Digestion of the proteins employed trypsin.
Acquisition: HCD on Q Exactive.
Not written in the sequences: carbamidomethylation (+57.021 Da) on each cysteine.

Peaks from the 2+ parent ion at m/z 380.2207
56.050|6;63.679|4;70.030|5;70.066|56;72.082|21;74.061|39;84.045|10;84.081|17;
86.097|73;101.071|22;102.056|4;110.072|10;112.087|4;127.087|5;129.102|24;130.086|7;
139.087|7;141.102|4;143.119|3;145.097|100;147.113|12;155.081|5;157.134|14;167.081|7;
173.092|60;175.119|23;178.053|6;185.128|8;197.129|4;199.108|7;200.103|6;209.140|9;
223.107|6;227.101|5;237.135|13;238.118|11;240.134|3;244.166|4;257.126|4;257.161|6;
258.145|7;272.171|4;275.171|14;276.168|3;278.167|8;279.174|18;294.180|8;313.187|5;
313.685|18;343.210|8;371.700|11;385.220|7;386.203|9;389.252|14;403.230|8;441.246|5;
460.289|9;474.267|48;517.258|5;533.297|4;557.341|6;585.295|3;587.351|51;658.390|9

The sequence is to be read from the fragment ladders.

With m/z 380.2207 and charge 2+, the precursor has a neutral mass of 758.427 Da.

Stepping through the y ions from the C-terminus, beginning from water plus a proton (19.018):
y1 147.113: +128.095 = K
y2 275.171: +128.058 = Q
y3 403.230: +128.059 = Q
y4 474.267: +71.037 = A
y5 587.351: +113.084 = L/I
y6 658.390: +71.039 = A
Remaining mass between the last y ion and MH+: 101.04 = T

Peptide matched to the spectrum: TAIAQQK, computed mass 758.429 Da. Caveat: nothing in these steps tells L from I.

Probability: 99%
Fragment assignments:
74.061 → a1
84.045 → imm Q-NH3
84.081 → imm K-NH3
86.097 → imm L/I
101.071 → imm Q
129.102 → y1-H2O
130.086 → y1-NH3
145.097 → a2
147.113 → y1
155.081 → b2-H2O
157.134 → int(AI-CO)
173.092 → b2
185.128 → int(AI)
200.103 → int(AQ)
257.126 → int(QQ)
257.161 → y2-H2O
258.145 → y2-NH3
275.171 → y2
294.180 → y5 2+
313.187 → int(IAQ)
385.220 → y3-H2O
386.203 → y3-NH3
403.230 → y3
441.246 → int(IAQQ)
474.267 → y4
587.351 → y5
658.390 → y6